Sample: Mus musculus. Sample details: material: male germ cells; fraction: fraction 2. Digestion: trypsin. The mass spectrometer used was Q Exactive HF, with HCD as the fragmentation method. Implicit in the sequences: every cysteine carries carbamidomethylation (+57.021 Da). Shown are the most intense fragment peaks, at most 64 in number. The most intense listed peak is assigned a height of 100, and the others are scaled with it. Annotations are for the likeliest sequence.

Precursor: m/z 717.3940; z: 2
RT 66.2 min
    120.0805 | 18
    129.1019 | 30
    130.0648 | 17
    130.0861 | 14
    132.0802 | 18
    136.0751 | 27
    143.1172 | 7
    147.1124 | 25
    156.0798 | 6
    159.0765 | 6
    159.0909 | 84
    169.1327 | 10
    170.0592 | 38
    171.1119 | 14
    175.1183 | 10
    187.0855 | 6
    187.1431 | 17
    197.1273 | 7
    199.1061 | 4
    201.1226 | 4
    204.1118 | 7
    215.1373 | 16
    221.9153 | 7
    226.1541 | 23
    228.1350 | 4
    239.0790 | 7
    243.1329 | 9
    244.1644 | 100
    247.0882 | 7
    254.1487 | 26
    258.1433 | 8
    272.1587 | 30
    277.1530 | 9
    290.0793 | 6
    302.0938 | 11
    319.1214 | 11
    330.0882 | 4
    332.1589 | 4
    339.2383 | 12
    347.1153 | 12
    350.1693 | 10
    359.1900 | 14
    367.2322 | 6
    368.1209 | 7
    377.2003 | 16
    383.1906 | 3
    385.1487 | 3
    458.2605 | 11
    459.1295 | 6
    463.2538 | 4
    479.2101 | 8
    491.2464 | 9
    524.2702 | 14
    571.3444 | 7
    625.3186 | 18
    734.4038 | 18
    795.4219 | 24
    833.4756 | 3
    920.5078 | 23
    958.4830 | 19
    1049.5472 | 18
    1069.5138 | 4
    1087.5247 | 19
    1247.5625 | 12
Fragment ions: 129.1019 is y1-H2O+, 130.0861 is y1-NH3+, 136.0751 is immonium Y, 143.1172 is a2+, 147.1124 is y1+, 171.1119 is b2+, 226.1541 is y2-H2O+, 244.1644 is y2+, 254.1487 is b3-H2O+, 272.1587 is b3+, 332.1589 is internal SVY-H2O, 350.1693 is internal SVY, 359.1900 is y3+, 367.2322 is b4-H2O+, 458.2605 is y4+, 463.2538 is internal SVYI, 479.2101 is internal ESVY, 491.2464 is internal YIVD, 571.3444 is y5+, 734.4038 is y6+, 833.4756 is y7+, 920.5078 is y8+, 1049.5472 is y9+
Ranked matches:
#1 LGTLESVYIVDPK [99%]
Mods: none; Elemental formula: C66H108N14O21; Monoisotopic mass: 1432.7813 Da; Mass error: -5.5 ppm; Matched intensity: 45%; Cleavages seen: 11 of 12; Species: Mus musculus; Residues whose order the peaks leave open: L1-G2
Probably co-isolated: WCEYGLTFTEK (2+), giving 347.1153 is b2+, 377.2003 is y3+, 524.2702 is y4+, 625.3186 is y5+, 795.4219 is y7+, 958.4830 is y8+, 1087.5247 is y9+, 1247.5625 is y10+